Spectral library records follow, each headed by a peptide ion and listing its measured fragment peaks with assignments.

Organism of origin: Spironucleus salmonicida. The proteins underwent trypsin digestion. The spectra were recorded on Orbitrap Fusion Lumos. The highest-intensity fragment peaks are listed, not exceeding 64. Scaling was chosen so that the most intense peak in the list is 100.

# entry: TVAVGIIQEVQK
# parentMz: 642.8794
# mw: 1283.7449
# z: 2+
Peak & ProductMz & rel_int & annotation \\
1 & 122.081 & 2 &  \\
2 & 129.102 & 3 & y_1-H2O \\
3 & 131.118 & 1 &  \\
4 & 143.117 & 13 & int VA-CO \\
5 & 147.112 & 2 & y_1 \\
6 & 154.865 & 1 &  \\
7 & 171.112 & 8 & int VA \\
8 & 173.121 & 3 &  \\
9 & 173.128 & 67 & a_2 \\
10 & 201.122 & 58 & b_2 \\
11 & 228.133 & 4 & int VQ \\
12 & 242.149 & 3 & int IQ \\
13 & 254.149 & 3 & b_3-H2O \\
14 & 258.143 & 8 & y_2-NH3 \\
15 & 272.146 & 3 &  \\
16 & 272.159 & 56 & b_3 \\
17 & 275.170 & 7 & y_2 \\
18 & 311.170 & 4 &  \\
19 & 313.222 & 5 &  \\
20 & 329.180 & 4 &  \\
21 & 341.217 & 8 & int AVGI \\
22 & 343.232 & 7 & a_4 \\
23 & 357.175 & 3 & int QEV \\
24 & 371.191 & 10 & int IQE \\
25 & 371.227 & 8 & b_4 \\
26 & 374.238 & 8 & y_3 \\
27 & 410.237 & 4 & b_5-H2O \\
28 & 424.254 & 3 &  \\
29 & 442.263 & 3 &  \\
30 & 470.259 & 4 & int IQEV \\
31 & 482.260 & 2 &  \\
32 & 495.223 & 3 &  \\
33 & 503.280 & 10 & y_4 \\
34 & 541.295 & 9 &  \\
35 & 612.367 & 3 &  \\
36 & 614.311 & 4 & y_5-NH3 \\
37 & 631.337 & 26 & y_5 \\
38 & 640.363 & 11 &  \\
39 & 744.421 & 54 & y_6 \\
40 & 857.507 & 13 & y_7 \\
41 & 914.436 & 4 &  \\
42 & 914.526 & 100 & y_8 \\
43 & 970.293 & 3 &  \\
44 & 970.569 & 4 &  \\
45 & 970.663 & 4 &  \\
46 & 1013.594 & 28 & y_9 \\
47 & 1084.630 & 71 & y_10 \\
Est. probability: 99%

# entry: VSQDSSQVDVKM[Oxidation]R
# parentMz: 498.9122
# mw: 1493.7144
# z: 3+
Peak & ProductMz & rel_int & annotation \\
1 & 129.102 & 40 &  \\
2 & 136.076 & 7 &  \\
3 & 159.113 & 42 & a_2 \\
4 & 175.119 & 10 & y_1 \\
5 & 181.061 & 7 &  \\
6 & 187.071 & 7 &  \\
7 & 187.107 & 25 & b_2 \\
8 & 198.087 & 7 & int SQ-H2O \\
9 & 199.071 & 6 &  \\
10 & 216.098 & 37 & int SQ \\
11 & 226.081 & 6 &  \\
12 & 227.066 & 6 &  \\
13 & 244.092 & 22 & int QD \\
14 & 251.142 & 11 &  \\
15 & 256.890 & 10 &  \\
16 & 258.155 & 9 & y_2-CH4SO \\
17 & 260.733 & 5 &  \\
18 & 274.901 & 18 &  \\
19 & 275.162 & 31 & y_4++ \\
20 & 314.097 & 12 &  \\
21 & 315.166 & 6 & b_3 \\
22 & 322.154 & 11 & y_2 \\
23 & 331.124 & 23 & int SQD \\
24 & 355.125 & 9 &  \\
25 & 376.849 & 7 &  \\
26 & 377.963 & 46 &  \\
27 & 382.210 & 8 & y_6++ \\
28 & 386.251 & 11 & y_3-CH4SO \\
29 & 400.145 & 22 &  \\
30 & 418.157 & 12 & int SQDS \\
31 & 427.711 & 29 &  \\
32 & 431.208 & 23 &  \\
33 & 437.235 & 12 & y_7-H2O++ \\
34 & 437.727 & 20 & y_7-NH3++ \\
35 & 450.250 & 26 & y_3 \\
36 & 474.918 & 20 &  \\
37 & 485.319 & 30 & y_4-CH4SO \\
38 & 489.755 & 29 & y_8++ \\
39 & 501.276 & 59 &  \\
40 & 533.270 & 26 & y_9++ \\
41 & 549.316 & 38 & y_4 \\
42 & 558.784 & 26 & y_10-CH4SO++ \\
43 & 590.785 & 67 & y_10++ \\
44 & 600.347 & 61 & y_5-CH4SO \\
45 & 614.304 & 29 &  \\
46 & 645.809 & 28 & y_11-H2O++ \\
47 & 646.297 & 47 & y_11-NH3++ \\
48 & 664.344 & 68 & y_5 \\
49 & 666.331 & 55 & y_12-CH4SO++ \\
50 & 698.329 & 100 & y_12++ \\
51 & 699.412 & 45 & y_6-CH4SO \\
52 & 742.300 & 8 &  \\
53 & 758.413 & 10 &  \\
54 & 763.412 & 32 & y_6 \\
55 & 891.467 & 23 & y_7 \\
56 & 914.512 & 17 &  \\
57 & 915.509 & 17 &  \\
58 & 970.532 & 9 &  \\
59 & 970.642 & 9 &  \\
60 & 978.504 & 24 & y_8 \\
61 & 1001.535 & 29 & y_9-CH4SO \\
62 & 1116.569 & 24 & y_10-CH4SO \\
63 & 1148.562 & 9 &  \\
64 & 1180.565 & 12 & y_10 \\
Est. probability: 99%

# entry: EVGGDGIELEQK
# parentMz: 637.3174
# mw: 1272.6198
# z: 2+
Peak & ProductMz & rel_int & annotation \\
1 & 122.081 & 4 &  \\
2 & 129.102 & 6 & y_1-H2O \\
3 & 130.086 & 4 & y_1-NH3 \\
4 & 143.117 & 3 &  \\
5 & 147.113 & 8 & y_1 \\
6 & 183.112 & 35 &  \\
7 & 201.123 & 77 & a_2 \\
8 & 211.107 & 27 & b_2-H2O \\
9 & 229.118 & 16 & b_2 \\
10 & 230.077 & 16 & int GGD \\
11 & 243.097 & 29 &  \\
12 & 257.160 & 8 & y_2-H2O \\
13 & 258.144 & 14 & a_3 \\
14 & 259.091 & 29 &  \\
15 & 287.098 & 9 & int GGDG \\
16 & 297.155 & 7 &  \\
17 & 300.155 & 5 & int GIE \\
18 & 325.151 & 6 & b_4-H2O \\
19 & 354.177 & 16 &  \\
20 & 372.139 & 22 &  \\
21 & 386.202 & 24 & y_3-H2O \\
22 & 404.213 & 9 & y_3 \\
23 & 416.298 & 5 &  \\
24 & 440.177 & 6 & b_5-H2O \\
25 & 452.252 & 5 &  \\
26 & 471.206 & 5 &  \\
27 & 480.832 & 7 &  \\
28 & 496.263 & 5 &  \\
29 & 497.197 & 19 & b_6-H2O \\
30 & 517.296 & 33 & y_4 \\
31 & 530.958 & 18 &  \\
32 & 534.738 & 8 &  \\
33 & 545.339 & 20 &  \\
34 & 564.277 & 17 & y_11-NH3++ \\
35 & 580.789 & 6 &  \\
36 & 584.400 & 6 &  \\
37 & 584.446 & 13 &  \\
38 & 584.490 & 9 &  \\
39 & 599.389 & 15 &  \\
40 & 600.730 & 8 &  \\
41 & 614.995 & 23 &  \\
42 & 628.315 & 8 & precursor-H2O++ \\
43 & 646.340 & 61 & y_5 \\
44 & 674.383 & 28 &  \\
45 & 760.424 & 6 &  \\
46 & 785.411 & 17 &  \\
47 & 803.425 & 78 &  \\
48 & 816.444 & 59 & y_7 \\
49 & 902.490 & 52 &  \\
50 & 931.470 & 17 & y_8 \\
51 & 972.575 & 6 &  \\
52 & 972.692 & 12 &  \\
53 & 972.782 & 8 &  \\
54 & 989.491 & 7 &  \\
55 & 1014.432 & 7 &  \\
56 & 1014.532 & 7 &  \\
57 & 1031.533 & 30 &  \\
58 & 1045.513 & 100 & y_10 \\
59 & 1160.589 & 6 &  \\
Est. probability: 99%

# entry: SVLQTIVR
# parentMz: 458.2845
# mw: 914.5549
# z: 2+
Peak & ProductMz & rel_int & annotation \\
1 & 122.081 & 37 &  \\
2 & 131.117 & 3 &  \\
3 & 133.086 & 4 &  \\
4 & 159.112 & 64 & a_2 \\
5 & 167.055 & 6 &  \\
6 & 175.119 & 15 & y_1 \\
7 & 177.112 & 3 &  \\
8 & 185.164 & 10 &  \\
9 & 187.107 & 31 & b_2 \\
10 & 201.123 & 9 &  \\
11 & 221.084 & 4 &  \\
12 & 225.042 & 11 &  \\
13 & 231.053 & 6 &  \\
14 & 239.094 & 10 &  \\
15 & 242.149 & 9 & int LQ \\
16 & 257.160 & 3 & y_2-NH3 \\
17 & 283.150 & 11 &  \\
18 & 299.061 & 8 &  \\
19 & 299.686 & 3 & y_5-H2O++ \\
20 & 323.145 & 3 &  \\
21 & 343.196 & 6 & int LQT \\
22 & 351.193 & 3 &  \\
23 & 356.227 & 3 & y_6-H2O++ \\
24 & 361.153 & 3 &  \\
25 & 365.233 & 3 & y_6++ \\
26 & 387.270 & 9 & y_3 \\
27 & 440.192 & 3 &  \\
28 & 440.227 & 8 &  \\
29 & 488.318 & 64 & y_4 \\
30 & 514.370 & 9 &  \\
31 & 598.363 & 7 & y_5-H2O \\
32 & 599.348 & 14 & y_5-NH3 \\
33 & 616.330 & 3 &  \\
34 & 616.376 & 61 & y_5 \\
35 & 643.409 & 7 &  \\
36 & 701.381 & 8 &  \\
37 & 711.450 & 5 & y_6-H2O \\
38 & 712.436 & 4 & y_6-NH3 \\
39 & 729.459 & 100 & y_6 \\
40 & 747.459 & 3 &  \\
Est. probability: 99%